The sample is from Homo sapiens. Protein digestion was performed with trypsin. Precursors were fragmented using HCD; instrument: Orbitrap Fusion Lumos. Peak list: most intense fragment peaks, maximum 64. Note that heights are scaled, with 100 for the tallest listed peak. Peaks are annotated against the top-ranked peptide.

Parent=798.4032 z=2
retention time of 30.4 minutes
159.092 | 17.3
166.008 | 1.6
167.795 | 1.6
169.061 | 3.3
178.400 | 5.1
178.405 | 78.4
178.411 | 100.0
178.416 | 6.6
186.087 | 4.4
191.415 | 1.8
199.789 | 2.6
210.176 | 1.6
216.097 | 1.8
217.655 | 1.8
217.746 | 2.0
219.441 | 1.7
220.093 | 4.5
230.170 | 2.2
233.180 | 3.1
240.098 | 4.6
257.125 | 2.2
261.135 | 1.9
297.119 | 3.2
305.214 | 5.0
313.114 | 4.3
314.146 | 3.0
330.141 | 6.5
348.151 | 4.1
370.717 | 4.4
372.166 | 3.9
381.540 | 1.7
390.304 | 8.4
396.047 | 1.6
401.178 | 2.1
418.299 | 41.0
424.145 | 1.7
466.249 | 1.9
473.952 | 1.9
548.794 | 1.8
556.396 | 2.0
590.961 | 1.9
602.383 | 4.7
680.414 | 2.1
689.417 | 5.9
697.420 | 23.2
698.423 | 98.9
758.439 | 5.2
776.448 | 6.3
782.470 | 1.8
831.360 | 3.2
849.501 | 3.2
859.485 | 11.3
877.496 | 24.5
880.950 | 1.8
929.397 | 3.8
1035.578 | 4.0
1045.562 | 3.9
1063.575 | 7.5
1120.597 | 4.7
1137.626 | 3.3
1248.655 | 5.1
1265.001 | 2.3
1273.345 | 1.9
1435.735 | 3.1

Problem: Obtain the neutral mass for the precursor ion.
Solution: It comes to 1594.792 Da, via (m/z − 1.00728) × 2.

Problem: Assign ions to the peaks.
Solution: 159.092 -> immonium W | 220.093 -> y2 | 305.214 -> tag ion | 314.146 -> internal GQQ | 330.141 -> y3-H2O | 348.151 -> y3 | 372.166 -> internal WGQ | 390.304 -> a1 | 401.178 -> internal GQQS | 418.299 -> b1 | 602.383 -> b3 | 689.417 -> b4 | 758.439 -> b5-H2O | 776.448 -> b5 | 849.501 -> a6 | 859.485 -> b6-H2O | 877.496 -> b6 | 1035.578 -> a7 | 1045.562 -> b7-H2O | 1063.575 -> b7 | 1120.597 -> b8 | 1248.655 -> b9

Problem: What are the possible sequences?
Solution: (tmtpro)-LPSSSTWGQQSN [very high, 99%]